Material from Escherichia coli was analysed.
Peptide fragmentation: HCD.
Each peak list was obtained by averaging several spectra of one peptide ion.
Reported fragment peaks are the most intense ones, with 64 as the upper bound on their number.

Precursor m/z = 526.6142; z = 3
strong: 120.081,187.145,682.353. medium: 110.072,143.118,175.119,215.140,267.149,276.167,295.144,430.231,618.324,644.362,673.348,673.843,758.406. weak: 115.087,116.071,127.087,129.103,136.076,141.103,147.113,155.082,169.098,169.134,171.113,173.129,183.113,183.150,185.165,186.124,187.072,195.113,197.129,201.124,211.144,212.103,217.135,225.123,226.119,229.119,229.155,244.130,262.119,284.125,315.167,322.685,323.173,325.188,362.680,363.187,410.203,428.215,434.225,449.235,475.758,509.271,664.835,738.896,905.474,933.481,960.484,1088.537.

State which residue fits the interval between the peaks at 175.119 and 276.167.
Gap 101.048: threonine (T), residue mass 101.048.

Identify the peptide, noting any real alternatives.
TLQGEVFRELETR (confidence 0.99)

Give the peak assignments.
imm F (120.08), y1 (175.12), internal GE (187.07), a2 (187.15), b2-H2O (197.13), internal EV-CO (201.12), b2 (215.14), internal EV (229.12), y2 (276.17), y5-H2O^2 (315.17), b3-H2O (325.19), internal LQGE (428.22), y7^2 (475.76), y10^2 (618.32), y11-H2O^2 (673.35), y11-NH3^2 (673.84), y11^2 (682.35), y12^2 (738.90), y7-NH3 (933.48)

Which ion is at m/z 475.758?
The peak at m/z 475.758 is y7^2: the last 7 residues (FRELETR), charge 2+.

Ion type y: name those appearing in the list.
y1, y2, y7, y10, y11 and y12.